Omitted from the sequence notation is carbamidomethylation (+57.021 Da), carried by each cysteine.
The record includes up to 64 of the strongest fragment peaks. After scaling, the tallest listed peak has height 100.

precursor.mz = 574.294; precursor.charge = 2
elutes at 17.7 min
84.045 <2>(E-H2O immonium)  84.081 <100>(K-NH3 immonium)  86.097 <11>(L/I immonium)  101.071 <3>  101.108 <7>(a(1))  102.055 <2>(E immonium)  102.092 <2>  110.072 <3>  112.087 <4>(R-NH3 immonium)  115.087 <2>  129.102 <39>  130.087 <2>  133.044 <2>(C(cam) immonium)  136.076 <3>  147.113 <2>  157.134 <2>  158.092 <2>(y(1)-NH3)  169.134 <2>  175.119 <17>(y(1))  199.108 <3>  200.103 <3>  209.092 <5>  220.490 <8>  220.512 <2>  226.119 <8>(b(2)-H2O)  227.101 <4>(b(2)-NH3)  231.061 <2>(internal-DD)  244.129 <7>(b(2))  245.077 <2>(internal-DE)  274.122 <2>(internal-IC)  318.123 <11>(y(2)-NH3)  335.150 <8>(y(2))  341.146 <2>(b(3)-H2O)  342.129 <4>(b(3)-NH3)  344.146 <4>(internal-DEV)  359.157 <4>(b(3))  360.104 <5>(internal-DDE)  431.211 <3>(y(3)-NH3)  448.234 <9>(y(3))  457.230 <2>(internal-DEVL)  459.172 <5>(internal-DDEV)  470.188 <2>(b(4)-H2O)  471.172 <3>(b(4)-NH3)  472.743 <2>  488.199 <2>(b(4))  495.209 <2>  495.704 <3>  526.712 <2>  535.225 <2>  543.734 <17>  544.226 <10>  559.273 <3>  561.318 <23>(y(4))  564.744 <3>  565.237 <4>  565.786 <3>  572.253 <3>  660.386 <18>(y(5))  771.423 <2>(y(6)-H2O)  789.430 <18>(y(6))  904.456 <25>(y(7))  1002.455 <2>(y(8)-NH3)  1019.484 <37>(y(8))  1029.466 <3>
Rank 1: KDDEVLICR, 0.99
Modifications: only the fixed ones | Elemental formula: C47H82N14O17S | Calculated mass: 1146.5703 Da | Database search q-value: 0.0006 | From protein: 60S ribosomal protein L26, putative (PF3D7_0312800, O77364) | Protein positions: 51-59 | Neutral mass: 1146.573 Da

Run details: In terms of species, the sample is from Plasmodium falciparum D10. Recorded for this sample: strain: D10; material: asexual erythrocytic stage parasites (saponin-isolated); genotype: expressing HA-tagged PfNEDD8; treatment: anti-HA immunoprecipitation; medium: RPMI1640-albumax in human erythrocytes; time: asynchronous culture; extract: anti-HA immunoprecipitate, in-gel trypsin digest. Enzymatic digestion was performed using trypsin. MS2 spectra: HCD, acquired on Q Exactive HF.